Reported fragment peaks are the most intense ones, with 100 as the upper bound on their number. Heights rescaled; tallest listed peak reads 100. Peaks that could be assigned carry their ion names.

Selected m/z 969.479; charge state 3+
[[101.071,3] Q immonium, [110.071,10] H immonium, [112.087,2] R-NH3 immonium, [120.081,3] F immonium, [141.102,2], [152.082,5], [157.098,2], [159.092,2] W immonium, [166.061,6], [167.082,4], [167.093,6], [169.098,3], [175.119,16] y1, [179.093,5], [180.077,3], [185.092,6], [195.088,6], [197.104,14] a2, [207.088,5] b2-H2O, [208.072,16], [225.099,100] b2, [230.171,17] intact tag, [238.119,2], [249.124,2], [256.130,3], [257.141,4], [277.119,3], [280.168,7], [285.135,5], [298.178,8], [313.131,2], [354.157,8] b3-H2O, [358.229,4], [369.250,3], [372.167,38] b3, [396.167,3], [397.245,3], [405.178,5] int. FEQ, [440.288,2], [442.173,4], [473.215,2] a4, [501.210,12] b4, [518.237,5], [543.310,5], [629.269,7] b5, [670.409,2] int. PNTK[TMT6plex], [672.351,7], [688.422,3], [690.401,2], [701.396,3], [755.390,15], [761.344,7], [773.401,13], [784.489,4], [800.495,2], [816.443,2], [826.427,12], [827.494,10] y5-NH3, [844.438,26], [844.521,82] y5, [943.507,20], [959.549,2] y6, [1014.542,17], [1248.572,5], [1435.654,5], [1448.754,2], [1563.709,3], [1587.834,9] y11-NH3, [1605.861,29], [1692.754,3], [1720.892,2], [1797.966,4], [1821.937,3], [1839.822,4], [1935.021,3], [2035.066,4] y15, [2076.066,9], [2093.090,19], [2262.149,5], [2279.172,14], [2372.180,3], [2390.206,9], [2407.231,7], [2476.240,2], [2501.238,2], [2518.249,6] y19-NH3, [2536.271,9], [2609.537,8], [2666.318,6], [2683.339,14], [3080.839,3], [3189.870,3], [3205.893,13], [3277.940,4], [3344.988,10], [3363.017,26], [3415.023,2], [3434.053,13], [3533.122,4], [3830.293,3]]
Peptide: SHFEQWGTLTDC[Carbamidomethyl]VVMRDPNTK[TMT6plex]R (confidence 0.90)
Molecular formula: C122[13C]4H197N36[15N]O38S2
Share of listed intensity explained: 41%
Stretches of unproven order: S1-H2, W6-G7, T8-R16, P18-K21

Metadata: The biological source of the sample is Homo sapiens. Sample conditions: strain: iPSC line with NKX2-1 GFP and SFTPC tdTomato reporters; material: iPSC-derived alveolar epithelial type 2 cells; genotype: doxycycline-inducible KRAS G12D in AAVS1; extract: whole proteome; tmt mix: doxycycline vs vehicle. Digestion: trypsin. The instrument was Q Exactive HF-X. The peak lists were processed by MaxQuant, which moves fragments of known charge to their 1+ m/z.